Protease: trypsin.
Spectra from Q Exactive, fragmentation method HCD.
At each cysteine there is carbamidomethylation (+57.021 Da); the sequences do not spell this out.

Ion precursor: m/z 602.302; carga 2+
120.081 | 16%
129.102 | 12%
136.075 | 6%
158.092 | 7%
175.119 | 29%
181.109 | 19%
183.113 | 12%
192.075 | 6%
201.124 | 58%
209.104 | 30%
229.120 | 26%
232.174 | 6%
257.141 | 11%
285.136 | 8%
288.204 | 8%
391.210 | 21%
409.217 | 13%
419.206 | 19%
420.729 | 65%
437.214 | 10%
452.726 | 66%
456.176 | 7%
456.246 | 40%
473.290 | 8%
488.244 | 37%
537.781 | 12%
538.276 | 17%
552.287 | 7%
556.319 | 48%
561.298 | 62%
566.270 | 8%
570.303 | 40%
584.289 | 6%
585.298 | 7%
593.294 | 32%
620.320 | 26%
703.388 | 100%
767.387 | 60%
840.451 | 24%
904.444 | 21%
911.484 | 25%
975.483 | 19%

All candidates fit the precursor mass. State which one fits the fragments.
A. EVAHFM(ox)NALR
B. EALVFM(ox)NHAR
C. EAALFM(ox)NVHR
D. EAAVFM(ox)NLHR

A, i.e. EVAHFM(ox)NALR. The counts of b and y ions that match are 13 for A, 2 for B, 2 for C and 2 for D.

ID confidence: confident, 99%
Peak labels: y6-64 703.388 | y7(2+) 452.726 | y7-64(2+) 420.729 | y6 767.387 | a2 201.124 | y5-64 556.319 | y8-64(2+) 456.246 | precursor-64(2+) 570.303 | y8(2+) 488.244 | precursor-18(2+) 593.294 | internal-AH 209.104 | y1 175.119 | b2 229.120 | y5 620.320 | y8-64 911.484 | y7-64 840.451 | y7 904.444 | b4-18 419.206 | internal-AH-28 181.109 | y8 975.483 | F immonium 120.081 | a4 409.217 | y9(2+) 537.781 | internal-HF-28 257.141 | b4 437.214 | y4 473.290 | y2 288.204 | internal-HF 285.136 | b5-18 566.270 | y1-17 158.092 | b5 584.289